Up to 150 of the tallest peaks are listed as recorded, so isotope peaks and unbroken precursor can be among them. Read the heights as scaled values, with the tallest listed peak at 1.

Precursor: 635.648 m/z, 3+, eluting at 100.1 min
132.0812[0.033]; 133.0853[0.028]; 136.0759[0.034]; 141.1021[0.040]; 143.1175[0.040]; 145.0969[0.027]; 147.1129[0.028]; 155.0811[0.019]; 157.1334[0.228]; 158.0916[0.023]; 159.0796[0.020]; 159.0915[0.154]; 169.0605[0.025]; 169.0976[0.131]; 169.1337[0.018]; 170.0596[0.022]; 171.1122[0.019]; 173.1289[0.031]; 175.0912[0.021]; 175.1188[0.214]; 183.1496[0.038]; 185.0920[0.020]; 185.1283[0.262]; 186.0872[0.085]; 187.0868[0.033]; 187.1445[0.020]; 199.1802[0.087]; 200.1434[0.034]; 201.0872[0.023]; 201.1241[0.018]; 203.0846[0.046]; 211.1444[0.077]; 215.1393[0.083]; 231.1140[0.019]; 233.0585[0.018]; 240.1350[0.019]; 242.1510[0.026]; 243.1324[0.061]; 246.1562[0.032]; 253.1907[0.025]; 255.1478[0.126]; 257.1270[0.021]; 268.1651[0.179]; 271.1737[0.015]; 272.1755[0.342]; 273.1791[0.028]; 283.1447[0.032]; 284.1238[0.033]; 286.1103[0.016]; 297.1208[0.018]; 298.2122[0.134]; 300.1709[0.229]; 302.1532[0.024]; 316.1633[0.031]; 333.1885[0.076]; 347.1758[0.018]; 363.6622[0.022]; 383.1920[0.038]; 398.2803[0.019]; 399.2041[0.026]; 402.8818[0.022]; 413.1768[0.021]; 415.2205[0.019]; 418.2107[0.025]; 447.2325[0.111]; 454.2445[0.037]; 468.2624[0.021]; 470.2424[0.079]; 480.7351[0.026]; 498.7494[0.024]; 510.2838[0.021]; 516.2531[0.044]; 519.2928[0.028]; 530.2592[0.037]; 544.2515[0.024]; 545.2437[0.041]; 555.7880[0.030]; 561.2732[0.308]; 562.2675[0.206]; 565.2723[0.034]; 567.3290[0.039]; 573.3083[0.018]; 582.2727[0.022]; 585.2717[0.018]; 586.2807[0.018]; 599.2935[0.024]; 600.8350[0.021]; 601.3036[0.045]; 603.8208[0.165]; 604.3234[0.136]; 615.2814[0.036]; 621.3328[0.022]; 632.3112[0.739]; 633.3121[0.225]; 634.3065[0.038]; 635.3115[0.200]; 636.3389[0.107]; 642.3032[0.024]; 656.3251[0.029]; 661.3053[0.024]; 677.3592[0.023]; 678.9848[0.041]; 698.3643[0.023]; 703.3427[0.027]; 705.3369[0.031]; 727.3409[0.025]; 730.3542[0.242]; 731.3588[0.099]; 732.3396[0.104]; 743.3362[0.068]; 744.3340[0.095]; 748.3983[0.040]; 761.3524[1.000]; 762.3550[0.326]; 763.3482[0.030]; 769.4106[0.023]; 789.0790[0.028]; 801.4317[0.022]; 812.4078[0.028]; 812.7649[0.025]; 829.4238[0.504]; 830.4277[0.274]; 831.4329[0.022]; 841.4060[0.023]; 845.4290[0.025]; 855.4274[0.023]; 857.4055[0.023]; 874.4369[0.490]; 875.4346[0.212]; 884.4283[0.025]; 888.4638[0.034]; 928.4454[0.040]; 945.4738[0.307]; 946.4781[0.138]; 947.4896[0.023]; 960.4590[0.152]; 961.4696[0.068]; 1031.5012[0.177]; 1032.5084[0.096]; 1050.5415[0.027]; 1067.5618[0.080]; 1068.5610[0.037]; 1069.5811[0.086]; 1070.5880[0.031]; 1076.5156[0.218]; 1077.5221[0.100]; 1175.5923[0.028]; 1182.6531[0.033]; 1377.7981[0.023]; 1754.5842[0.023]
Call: WLFDPAVMAIEANNSAR
Chance of being right: 99%
Modified residues: none; Matched intensity: 71%; Bonds covered: 12 of 16; Species: Paracoccus denitrificans; Measured neutral mass: 1903.922 Da; Order not shown by the fragments: W1-L2, F3-D4, P5-A6
Marked peaks:
* 141.1021 = PA-CO internal
* 143.1175 = AV-CO internal
* 157.1334 = AI-CO internal
* 158.0916 = y1-NH3
* 159.0915 = Imm-W
* 169.0976 = PA internal
* 171.1122 = AV internal
* 175.0912 = MA-CO internal
* 175.1188 = y1
* 185.1283 = AI internal
* 186.0872 = AN internal
* 201.0872 = EA internal
* 203.0846 = MA internal
* 215.1393 = IE-CO internal
* 231.1140 = VM internal
* 243.1324 = IE internal
* 246.1562 = y2
* 268.1651 = PAV internal
* 272.1755 = a2
* 273.1791 = a2 M+1
* 284.1238 = DPA internal
* 300.1709 = b2
* 302.1532 = AVM internal
* 316.1633 = y3-NH3
* 333.1885 = y3
* 383.1920 = DPAV internal
* 399.2041 = PAVM internal
* 470.2424 = PAVMA internal
* 544.2515 = b4-H2O
* 561.2732 = y5
* 562.2675 = b4
* 615.2814 = y6-NH3
* 632.3112 = y6
* 633.3121 = y6 M+1
* 730.3542 = b6
* 731.3588 = b6 M+1
* 743.3362 = y7-H2O
* 744.3340 = y7-NH3
* 761.3524 = y7
* 762.3550 = y7 M+1
* 801.4317 = a7
* 829.4238 = b7
* 830.4277 = b7 M+1
* 831.4329 = b7 M+2
* 857.4055 = y8-NH3
* 874.4369 = y8
* 875.4346 = y8 M+1
* 928.4454 = y9-NH3
* 945.4738 = y9
* 946.4781 = y9 M+1
* 947.4896 = y9 M+2
* 960.4590 = b8
* 961.4696 = b8 M+1
* 1031.5012 = b9
* 1032.5084 = b9 M+1
* 1076.5156 = y10
* 1077.5221 = y10 M+1
* 1175.5923 = y11

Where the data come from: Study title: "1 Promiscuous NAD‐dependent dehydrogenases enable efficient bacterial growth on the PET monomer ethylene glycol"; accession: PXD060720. The specimen is from Paracoccus denitrificans SD1. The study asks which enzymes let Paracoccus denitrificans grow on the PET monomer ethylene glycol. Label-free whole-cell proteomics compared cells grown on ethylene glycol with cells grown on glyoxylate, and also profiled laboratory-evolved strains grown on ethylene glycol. Sample details: material: cells. Proteolysis: trypsin. The instrument in this experiment was Orbitrap Exploris 480; ions were fragmented by HCD.